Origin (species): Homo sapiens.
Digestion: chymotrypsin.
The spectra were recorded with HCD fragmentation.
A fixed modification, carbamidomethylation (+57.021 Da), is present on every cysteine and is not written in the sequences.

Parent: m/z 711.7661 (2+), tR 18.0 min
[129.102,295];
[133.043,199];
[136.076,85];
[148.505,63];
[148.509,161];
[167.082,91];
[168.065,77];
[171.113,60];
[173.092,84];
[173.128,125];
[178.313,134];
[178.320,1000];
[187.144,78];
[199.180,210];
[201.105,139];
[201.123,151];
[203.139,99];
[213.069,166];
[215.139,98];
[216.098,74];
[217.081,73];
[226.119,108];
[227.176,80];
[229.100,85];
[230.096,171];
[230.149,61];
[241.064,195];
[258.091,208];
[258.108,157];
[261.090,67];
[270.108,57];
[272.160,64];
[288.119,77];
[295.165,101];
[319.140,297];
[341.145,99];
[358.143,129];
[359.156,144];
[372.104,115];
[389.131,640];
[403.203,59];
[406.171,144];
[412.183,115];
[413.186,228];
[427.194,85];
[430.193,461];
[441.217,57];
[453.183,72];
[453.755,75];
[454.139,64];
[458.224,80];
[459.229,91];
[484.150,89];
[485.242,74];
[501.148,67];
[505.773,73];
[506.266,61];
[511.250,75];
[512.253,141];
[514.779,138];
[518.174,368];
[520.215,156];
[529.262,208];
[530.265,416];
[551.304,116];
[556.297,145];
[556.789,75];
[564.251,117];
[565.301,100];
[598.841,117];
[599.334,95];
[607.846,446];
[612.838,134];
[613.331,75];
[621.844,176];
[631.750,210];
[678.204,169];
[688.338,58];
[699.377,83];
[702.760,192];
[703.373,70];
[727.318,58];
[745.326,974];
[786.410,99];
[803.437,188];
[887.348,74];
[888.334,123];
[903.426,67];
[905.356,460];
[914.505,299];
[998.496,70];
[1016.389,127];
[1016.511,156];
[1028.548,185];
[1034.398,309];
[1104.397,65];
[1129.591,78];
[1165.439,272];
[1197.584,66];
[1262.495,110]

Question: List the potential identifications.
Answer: CPMECPQNSHY (very strong)

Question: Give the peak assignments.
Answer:
ion	m/z
a1	133.043
imm Y	136.076
a2	230.096
b2	258.091
y2	319.140
internal PME	358.143
b3	389.131
y3	406.171
internal PQNS	427.194
y7^2	453.183
b4	518.174
y4	520.215
internal PQNSH	564.251
y10^2	631.750
b5	678.204
prec-H2O^2	702.760
y6-H2O	727.318
y6	745.326
y7-H2O	887.348
y7-NH3	888.334
y7	905.356
y8-H2O	1016.389
y8	1034.398
b9	1104.397
y9	1165.439
y10	1262.495

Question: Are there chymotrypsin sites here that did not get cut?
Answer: It has none.

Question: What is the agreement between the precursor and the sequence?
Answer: Calculation gives m/z 711.7654, hence an error of +1.0 ppm.

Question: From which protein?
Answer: IgGFc-binding protein (FCGBP, Q9Y6R7), residues 2729 to 2739.

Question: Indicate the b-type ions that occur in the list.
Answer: b2, b3, b4, b5 and b9.